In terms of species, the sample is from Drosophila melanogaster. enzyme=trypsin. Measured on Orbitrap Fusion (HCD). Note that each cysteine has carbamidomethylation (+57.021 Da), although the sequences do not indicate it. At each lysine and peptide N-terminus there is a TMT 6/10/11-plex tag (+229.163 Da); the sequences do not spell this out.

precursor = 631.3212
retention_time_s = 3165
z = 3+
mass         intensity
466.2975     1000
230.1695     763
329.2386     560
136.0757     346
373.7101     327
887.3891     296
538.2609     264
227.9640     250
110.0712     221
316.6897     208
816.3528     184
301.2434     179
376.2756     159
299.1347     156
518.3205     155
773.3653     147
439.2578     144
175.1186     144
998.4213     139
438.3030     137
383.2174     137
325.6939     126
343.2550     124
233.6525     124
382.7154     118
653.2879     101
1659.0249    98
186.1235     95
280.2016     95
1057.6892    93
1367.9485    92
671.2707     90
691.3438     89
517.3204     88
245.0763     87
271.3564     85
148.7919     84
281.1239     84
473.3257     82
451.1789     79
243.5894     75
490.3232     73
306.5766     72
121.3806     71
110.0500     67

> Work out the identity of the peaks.
175.1186 -> y1, 538.2609 -> y4, 653.2879 -> y5, 816.3528 -> y6, 887.3891 -> y7, 329.2386 -> b1, 466.2975 -> b2, 233.6525 -> b2 2+, 325.6939 -> b4 2+, 382.7154 -> b5 2+, 439.2578 -> b6 2+, 998.4213 -> y8-NH3, 316.6897 -> b4-H2O 2+, 373.7101 -> b5-H2O 2+, 301.2434 -> a1, 438.3030 -> a2, 245.0763 -> int DE, 281.1239 -> int PSN-H2O, 299.1347 -> int PSN, 110.0712 -> imm(H), 136.0757 -> imm(Y), 230.1695 -> whole tag

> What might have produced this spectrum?
VHPSNLQAYDEYAR
Posterior probability: 99%

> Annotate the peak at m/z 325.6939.
At m/z 325.6939: b4 2+, corresponding to the first 4 residues (VHPS), charge 2+.